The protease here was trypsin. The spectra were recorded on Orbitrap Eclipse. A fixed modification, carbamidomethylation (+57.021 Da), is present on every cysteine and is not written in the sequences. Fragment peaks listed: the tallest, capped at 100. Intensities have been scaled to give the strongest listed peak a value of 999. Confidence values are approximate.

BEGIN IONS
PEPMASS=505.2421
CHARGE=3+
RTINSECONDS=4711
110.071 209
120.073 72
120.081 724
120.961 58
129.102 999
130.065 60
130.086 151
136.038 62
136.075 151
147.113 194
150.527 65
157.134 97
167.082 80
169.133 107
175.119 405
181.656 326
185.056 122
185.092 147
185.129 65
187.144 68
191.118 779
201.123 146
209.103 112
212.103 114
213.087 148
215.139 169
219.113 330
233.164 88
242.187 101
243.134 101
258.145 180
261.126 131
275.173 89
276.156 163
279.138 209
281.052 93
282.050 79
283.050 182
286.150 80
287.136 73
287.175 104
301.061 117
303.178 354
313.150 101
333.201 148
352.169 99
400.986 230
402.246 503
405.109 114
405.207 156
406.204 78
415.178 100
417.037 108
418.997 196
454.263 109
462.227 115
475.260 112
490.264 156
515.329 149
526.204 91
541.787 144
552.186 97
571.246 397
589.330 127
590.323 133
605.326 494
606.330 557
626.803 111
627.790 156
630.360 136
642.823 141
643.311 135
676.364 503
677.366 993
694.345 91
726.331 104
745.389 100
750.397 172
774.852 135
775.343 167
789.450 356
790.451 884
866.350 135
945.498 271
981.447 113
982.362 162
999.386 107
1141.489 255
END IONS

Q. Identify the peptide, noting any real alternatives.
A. DNMAHSLDDLVQR, 99%

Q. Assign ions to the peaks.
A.
* 110.07 = immonium H
* 175.12 = y1
* 286.15 = y2-NH3
* 303.18 = y2
* 402.25 = y3
* 515.33 = y4
* 541.79 = y9(2+)
* 552.19 = b5-NH3
* 630.36 = y5
* 642.82 = y11(2+)
* 745.39 = y6
* 866.35 = b8-H2O
* 945.50 = y8
* 982.36 = b9-NH3
* 999.39 = b9
Likely also present: AFLASLTER/2 at m/z 504.28, with b2 219.11, y3 405.21, b5 490.26, y5 605.33, y6 676.36, y7 789.45